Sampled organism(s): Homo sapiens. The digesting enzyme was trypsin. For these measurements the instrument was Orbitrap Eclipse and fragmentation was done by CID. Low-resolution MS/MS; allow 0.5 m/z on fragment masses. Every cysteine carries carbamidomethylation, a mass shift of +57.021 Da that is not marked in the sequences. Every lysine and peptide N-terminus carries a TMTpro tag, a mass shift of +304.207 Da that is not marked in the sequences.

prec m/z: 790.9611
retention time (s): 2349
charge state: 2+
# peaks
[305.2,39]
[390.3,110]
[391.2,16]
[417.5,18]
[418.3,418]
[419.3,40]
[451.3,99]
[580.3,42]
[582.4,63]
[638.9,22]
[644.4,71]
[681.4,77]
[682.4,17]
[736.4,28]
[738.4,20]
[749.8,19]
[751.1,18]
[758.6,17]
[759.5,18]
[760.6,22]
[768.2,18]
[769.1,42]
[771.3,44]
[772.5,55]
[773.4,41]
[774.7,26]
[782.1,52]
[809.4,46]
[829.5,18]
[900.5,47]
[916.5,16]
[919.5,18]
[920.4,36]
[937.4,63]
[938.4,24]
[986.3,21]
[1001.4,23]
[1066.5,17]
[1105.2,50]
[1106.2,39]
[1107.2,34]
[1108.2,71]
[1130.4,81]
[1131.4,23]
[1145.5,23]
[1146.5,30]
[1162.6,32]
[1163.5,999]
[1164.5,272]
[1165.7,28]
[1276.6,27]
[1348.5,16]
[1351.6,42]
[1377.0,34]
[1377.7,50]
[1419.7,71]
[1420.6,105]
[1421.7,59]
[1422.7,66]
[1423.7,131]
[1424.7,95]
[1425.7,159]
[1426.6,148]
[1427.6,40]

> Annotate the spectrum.
451.3 y(1)
580.3 y(2)
681.4 y(3)
809.4 y(4)
937.4 y(5)
1163.5 y(7)
582.4 y(7)++
418.3 b(1)
644.4 b(3)
772.5 b(4)
900.5 b(5)
1001.4 b(6)
1130.4 b(7)
919.5 y(5)-H2O
920.4 y(5)-NH3
1145.5 y(7)-H2O
1146.5 y(7)-NH3
390.3 a(1)
419.3 b(1) isotope
682.4 y(3) isotope
938.4 y(5) isotope
1131.4 b(7) isotope
1164.5 y(7) isotope

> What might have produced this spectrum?
LPEQQTEK [99%]

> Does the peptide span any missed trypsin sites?
None.

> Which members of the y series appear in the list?
y1, y2, y3, y4, y5 and y7.

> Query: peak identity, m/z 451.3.
The ion y(1) gives the peak at m/z 451.3; it corresponds to the last residue (K), charge 1+.